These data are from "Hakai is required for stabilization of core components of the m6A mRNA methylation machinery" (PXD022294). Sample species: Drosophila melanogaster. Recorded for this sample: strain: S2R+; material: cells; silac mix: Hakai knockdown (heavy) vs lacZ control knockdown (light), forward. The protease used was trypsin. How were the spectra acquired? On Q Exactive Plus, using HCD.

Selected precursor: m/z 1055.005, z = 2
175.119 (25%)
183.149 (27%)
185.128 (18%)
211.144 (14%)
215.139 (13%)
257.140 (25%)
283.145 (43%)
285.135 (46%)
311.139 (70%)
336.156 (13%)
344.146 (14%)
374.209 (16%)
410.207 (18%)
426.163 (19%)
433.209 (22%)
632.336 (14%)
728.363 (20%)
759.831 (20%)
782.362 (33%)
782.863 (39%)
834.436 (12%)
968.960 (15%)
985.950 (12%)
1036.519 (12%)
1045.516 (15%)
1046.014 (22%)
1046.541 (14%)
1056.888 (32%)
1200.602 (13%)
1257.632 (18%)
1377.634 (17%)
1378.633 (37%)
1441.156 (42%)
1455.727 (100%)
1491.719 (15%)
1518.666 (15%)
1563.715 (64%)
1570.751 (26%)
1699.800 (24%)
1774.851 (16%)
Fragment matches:
- 175.12: y1
- 632.34: y6
- 1200.60: y10
- 1257.63: y11
- 1455.73: y13
- 728.36: y13++
- 1570.75: y14
- 1699.80: y15
- 311.14: b2
- 410.21: b3
- 283.15: a2
- 344.15: VED internal
Peptide: FYVEDPTGC(+125.05)VQLDLTGAR (confidence 90%)
Elemental formula: C93H141N23O31S | Bonds covered: 8 of 17 | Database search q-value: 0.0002 | From protein: DNA polymerase epsilon subunit 2 (PolE2, Q9VRQ7) | Protein positions: 194-211 | Observed mass: 2107.995 Da